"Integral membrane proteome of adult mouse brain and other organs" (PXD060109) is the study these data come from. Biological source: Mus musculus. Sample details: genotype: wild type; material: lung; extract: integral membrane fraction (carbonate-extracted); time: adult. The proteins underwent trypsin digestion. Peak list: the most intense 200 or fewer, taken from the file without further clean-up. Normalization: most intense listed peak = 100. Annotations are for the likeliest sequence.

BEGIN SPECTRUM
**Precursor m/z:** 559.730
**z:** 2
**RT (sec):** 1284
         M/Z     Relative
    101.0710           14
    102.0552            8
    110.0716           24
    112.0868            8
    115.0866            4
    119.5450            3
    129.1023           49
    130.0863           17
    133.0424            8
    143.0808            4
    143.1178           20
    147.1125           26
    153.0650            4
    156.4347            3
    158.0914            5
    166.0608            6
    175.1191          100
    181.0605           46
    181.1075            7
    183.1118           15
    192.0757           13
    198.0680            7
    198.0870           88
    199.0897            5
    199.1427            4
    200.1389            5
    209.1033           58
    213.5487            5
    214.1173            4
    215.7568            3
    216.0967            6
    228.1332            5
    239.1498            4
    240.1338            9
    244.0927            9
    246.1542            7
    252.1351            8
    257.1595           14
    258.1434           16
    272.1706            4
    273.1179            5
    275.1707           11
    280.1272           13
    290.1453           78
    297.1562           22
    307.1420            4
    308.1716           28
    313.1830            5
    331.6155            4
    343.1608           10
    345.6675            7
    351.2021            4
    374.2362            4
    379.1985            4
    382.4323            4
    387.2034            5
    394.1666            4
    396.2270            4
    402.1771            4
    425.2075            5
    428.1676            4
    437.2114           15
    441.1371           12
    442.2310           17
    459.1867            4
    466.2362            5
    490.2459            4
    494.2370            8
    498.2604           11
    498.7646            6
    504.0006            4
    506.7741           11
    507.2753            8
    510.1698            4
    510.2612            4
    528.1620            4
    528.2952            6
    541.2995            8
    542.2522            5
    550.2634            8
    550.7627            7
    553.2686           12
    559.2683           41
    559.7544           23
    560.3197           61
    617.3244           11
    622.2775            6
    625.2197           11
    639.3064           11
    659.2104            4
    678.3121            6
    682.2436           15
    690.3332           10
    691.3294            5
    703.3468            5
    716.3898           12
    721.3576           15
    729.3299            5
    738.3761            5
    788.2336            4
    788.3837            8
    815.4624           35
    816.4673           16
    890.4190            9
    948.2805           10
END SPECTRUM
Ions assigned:
175.1191 y1 +R
290.1453 y2 +D
441.1371 y3 +C(+47.98)
528.1620 y4 +S
625.2197 y5 +P
682.2436 y6 +G
209.1033 b2 +AH
308.1716 b3 +V
437.2114 b4 +E
494.2370 b5 +G
678.3121 b7 +PS
158.0914 y1-NH3
273.1179 y2-NH3
510.1698 y4-H2O
181.1075 a2
466.2362 a5
102.0552 imm(E)
110.0716 imm(H)
112.0868 imm(R-NH3)
Call: AHVEGPSC(+47.98)DR (fairly high, 90%)
Theoretical neutral mass: 1117.4458 Da | Backbone bonds with an ion: 8 of 9 | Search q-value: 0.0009 | Protein's organism: Mus musculus | Measured neutral mass: 1117.445 Da | Residues whose order the peaks leave open: A1-H2